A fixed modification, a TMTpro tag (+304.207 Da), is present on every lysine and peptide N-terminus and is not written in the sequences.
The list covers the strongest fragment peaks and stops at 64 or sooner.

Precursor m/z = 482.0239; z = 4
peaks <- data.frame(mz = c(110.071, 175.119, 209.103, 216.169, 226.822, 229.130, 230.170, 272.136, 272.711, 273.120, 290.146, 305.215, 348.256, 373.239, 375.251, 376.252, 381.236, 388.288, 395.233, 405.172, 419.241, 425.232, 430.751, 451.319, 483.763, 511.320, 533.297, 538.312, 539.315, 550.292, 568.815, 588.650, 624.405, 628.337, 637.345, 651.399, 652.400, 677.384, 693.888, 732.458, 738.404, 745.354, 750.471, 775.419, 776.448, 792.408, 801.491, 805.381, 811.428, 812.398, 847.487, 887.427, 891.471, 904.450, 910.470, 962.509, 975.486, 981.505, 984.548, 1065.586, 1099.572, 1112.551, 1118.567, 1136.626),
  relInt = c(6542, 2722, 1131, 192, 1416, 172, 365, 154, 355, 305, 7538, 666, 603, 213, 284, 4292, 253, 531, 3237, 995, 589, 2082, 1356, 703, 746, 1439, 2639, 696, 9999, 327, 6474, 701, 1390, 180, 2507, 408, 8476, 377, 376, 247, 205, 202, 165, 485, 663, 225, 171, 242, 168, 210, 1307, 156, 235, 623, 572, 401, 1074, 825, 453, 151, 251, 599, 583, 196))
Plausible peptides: {"AYIHAVEKN(deam)DR": "99%"}
Mods: deamidation on N9
Theoretical neutral mass: 1924.0664 Da
Precursor mass error: +0.1 ppm
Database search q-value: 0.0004
Species: Bdellovibrio bacteriovorus
Measured neutral mass: 1924.066 Da
Stretches of unproven order: none
What each peak is: immonium H at 110.071, y1 at 175.119, internal HA at 209.103, y2-H2O at 272.136, y2-NH3 at 273.120, y2 at 290.146, whole tag at 305.215, a1 at 348.256, b1 at 376.252, b4++ at 395.233, y3 at 405.172, y4++ at 419.241, y8+++ at 425.232, b5++ at 430.751, y5++ at 483.763, a2 at 511.320, y6++ at 533.297, b2 at 539.315, y7++ at 568.815, a3 at 624.405, y8-H2O++ at 628.337, y8++ at 637.345, b3 at 652.400, y9++ at 693.888, internal AVEK at 732.458, y10++ at 775.419, internal VEKN(deam) at 776.448, internal EKN(deam)D at 792.408, y6 at 1065.586, y7 at 1136.626

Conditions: The protein sample was treated with trypsin for digestion. MS instrument: Orbitrap Fusion Lumos.